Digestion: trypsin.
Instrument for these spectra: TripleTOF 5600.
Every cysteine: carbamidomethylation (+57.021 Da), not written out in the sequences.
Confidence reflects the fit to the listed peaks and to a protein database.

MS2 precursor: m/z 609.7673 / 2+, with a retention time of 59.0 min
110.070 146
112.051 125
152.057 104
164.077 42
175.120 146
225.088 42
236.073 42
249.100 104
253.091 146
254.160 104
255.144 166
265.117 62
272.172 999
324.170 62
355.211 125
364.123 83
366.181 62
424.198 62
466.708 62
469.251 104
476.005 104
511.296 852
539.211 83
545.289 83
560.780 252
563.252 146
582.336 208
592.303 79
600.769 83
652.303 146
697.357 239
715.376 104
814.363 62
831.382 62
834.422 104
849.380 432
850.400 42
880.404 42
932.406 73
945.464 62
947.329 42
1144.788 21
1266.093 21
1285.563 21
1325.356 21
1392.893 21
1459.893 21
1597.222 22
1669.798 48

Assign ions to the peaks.
272.172 is y2; 849.380 is b8-H3PO4; 560.780 is precursor-H3PO4^2; 697.357 is y6-H3PO4; 582.336 is y5-H3PO4; 255.144 is y2-NH3; 110.070 is imm(H); 175.120 is y1; 652.303 is b6; 355.211 is y3-H3PO4; 254.160 is y2-H2O; 469.251 is y4-H3PO4; 834.422 is y7-H3PO4; 539.211 is b5; 600.769 is precursor-H2O^2; 932.406 is y7; 366.181 is int(HDI); 424.198 is b4; 466.708 is y7^2

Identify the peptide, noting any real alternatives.
ASQHDINT(+79.97)PR
Probability correct: 99%
Competing matches: none

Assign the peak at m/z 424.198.
The peak at m/z 424.198 is the ion b4, which here means the first 4 residues (ASQH), charge 1+.